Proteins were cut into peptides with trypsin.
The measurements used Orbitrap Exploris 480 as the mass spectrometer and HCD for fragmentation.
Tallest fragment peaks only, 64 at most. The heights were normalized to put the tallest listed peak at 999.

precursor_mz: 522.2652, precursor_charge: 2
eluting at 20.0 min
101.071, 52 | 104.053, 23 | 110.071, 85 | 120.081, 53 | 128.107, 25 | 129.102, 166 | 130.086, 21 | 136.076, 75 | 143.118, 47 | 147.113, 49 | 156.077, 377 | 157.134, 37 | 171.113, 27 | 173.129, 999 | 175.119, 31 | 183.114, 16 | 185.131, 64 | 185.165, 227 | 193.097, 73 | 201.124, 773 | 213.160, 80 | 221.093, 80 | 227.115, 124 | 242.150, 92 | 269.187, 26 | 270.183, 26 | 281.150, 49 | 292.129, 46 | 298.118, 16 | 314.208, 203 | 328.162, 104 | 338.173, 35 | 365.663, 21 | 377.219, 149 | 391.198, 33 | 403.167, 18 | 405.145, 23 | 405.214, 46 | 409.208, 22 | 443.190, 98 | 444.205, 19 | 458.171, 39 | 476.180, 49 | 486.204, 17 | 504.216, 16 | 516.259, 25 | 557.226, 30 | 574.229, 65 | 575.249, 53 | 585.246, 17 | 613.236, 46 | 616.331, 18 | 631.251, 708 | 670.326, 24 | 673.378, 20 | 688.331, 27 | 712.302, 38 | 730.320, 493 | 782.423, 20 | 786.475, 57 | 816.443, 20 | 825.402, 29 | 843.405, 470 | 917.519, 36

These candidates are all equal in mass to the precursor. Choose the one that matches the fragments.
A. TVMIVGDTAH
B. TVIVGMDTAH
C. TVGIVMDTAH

Candidate B, TVIVGMDTAH. Matched b and y ion counts: 6 for A, 11 for B and 7 for C.

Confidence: 0.99
Fragment matches: 104.053 [immonium M], 110.071 [immonium H], 156.077 [y1], 173.129 [a2], 183.114 [b2-H2O], 185.165 [internal VI-CO], 201.124 [b2], 213.160 [internal VI], 227.115 [y2], 270.183 [internal IVG], 314.208 [b3], 328.162 [y3], 365.663 [y7++], 403.167 [internal VGMD], 405.145 [internal GMDT], 443.190 [y4], 574.229 [y5], 613.236 [y6-H2O], 631.251 [y6], 730.320 [y7], 843.405 [y8]